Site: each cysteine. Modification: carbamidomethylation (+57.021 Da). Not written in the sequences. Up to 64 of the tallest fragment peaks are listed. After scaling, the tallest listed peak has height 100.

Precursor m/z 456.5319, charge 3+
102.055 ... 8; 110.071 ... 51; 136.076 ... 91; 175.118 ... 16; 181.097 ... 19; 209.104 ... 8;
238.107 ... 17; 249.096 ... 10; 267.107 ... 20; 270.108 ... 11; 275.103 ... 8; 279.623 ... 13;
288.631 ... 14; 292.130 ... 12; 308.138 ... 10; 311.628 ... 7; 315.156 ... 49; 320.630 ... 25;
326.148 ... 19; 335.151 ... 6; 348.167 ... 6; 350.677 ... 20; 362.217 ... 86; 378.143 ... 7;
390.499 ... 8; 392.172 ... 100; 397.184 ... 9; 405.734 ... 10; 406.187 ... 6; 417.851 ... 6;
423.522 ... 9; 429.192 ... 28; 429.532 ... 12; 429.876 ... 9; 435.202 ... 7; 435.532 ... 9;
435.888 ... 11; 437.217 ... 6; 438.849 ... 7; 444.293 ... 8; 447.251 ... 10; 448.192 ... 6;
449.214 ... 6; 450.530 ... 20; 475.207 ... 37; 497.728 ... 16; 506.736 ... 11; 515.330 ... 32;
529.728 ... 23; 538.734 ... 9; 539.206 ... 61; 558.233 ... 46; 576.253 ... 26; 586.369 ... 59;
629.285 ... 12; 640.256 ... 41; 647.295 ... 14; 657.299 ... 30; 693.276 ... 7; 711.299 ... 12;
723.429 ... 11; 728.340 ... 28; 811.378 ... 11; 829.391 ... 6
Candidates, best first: {"YQHEVATM(ox)GCR": "99%"}
Modifications: oxidation on M8
Calculated monoisotopic mass: 1366.5758 Da
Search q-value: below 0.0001
Observed mass: 1366.574 Da
Order taken from the database: Y1-Q2
Interpreted peaks: 102.055: imm E; 110.071: imm H; 136.076: imm Y; 175.118: y1; 238.107: y4-CH4SO 2+; 267.107: int(HE); 270.108: y4 2+; 275.103: b2-NH3; 279.623: b4 2+; 288.631: y5-CH4SO 2+; 292.130: b2; 311.628: y5-H2O 2+; 320.630: y5 2+; 335.151: y2; 392.172: y3; 406.187: b7-H2O 2+; 429.192: b3; 435.202: prec-CH4SO 3+; 437.217: int(HEVA); 450.530: prec-H2O 3+; 475.207: y4-CH4SO; 506.736: y9-CH4SO 2+; 529.728: y9-H2O 2+; 538.734: y9 2+; 539.206: y4; 558.233: b4; 640.256: y5; 647.295: y6-CH4SO; 657.299: b5; 693.276: y6-H2O; 711.299: y6; 728.340: b6; 811.378: b7-H2O; 829.391: b7

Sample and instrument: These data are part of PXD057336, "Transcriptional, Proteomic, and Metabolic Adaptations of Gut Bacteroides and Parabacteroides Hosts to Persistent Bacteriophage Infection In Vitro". Enzyme used for proteolysis: trypsin. Recorded with HCD fragmentation (instrument: Orbitrap Exploris 480).